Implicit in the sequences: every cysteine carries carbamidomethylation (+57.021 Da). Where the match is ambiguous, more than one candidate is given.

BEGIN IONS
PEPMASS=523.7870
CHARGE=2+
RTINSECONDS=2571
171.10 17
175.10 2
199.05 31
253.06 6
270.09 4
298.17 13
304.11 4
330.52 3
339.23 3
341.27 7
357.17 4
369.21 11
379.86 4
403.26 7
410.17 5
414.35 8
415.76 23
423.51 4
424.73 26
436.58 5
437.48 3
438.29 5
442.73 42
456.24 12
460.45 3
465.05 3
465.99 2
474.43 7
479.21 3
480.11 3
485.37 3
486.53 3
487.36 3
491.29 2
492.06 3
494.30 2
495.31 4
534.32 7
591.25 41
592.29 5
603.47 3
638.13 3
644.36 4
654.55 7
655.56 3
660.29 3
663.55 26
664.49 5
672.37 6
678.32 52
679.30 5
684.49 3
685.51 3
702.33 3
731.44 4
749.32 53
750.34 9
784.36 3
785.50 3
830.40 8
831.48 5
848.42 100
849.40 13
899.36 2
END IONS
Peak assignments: 175.10: y1, 304.11: y2, 403.26: y3, 534.32: y4, 591.25: y5, 678.32: y6, 749.32: y7, 848.42: y8, 424.73: y8++, 199.05: b2, 298.17: b3, 369.21: b4, 456.24: b5, 644.36: b7, 660.29: y6-H2O, 830.40: y8-H2O, 415.76: y8-H2O++, 438.29: b5-H2O, 495.31: b6-H2O, 171.10: a2, 270.09: a3, 341.27: a4, 592.29: y5 isotope, 679.30: y6 isotope, 750.34: y7 isotope, 831.48: y8-H2O isotope, 849.40: y8 isotope
Sequence: VVVASGMVER (0.99)
Mods: none; Theoretical neutral mass: 1045.5590 Da; Precursor mass error: +0.4 ppm; Explained intensity: 70%; Cleavages seen: 8 of 9; From protein: Thioredoxin reductase (trxB, Q601C1); Organism: Mesomycoplasma hyopneumoniae; Termini: one end was not made by the enzyme

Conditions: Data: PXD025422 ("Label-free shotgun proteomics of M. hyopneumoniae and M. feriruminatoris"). The study's record names Mesomycoplasma hyopneumoniae 232 and Mycoplasma feriruminatoris. Sample conditions: strain: 232; material: cells; medium: Hayflick medium without glucose with 0.5% sodium pyruvate; time: 48 h growth. Proteolysis: trypsin. Which instrument and fragmentation? LTQ Orbitrap Velos and CID. Fragment tolerance: 0.5 m/z.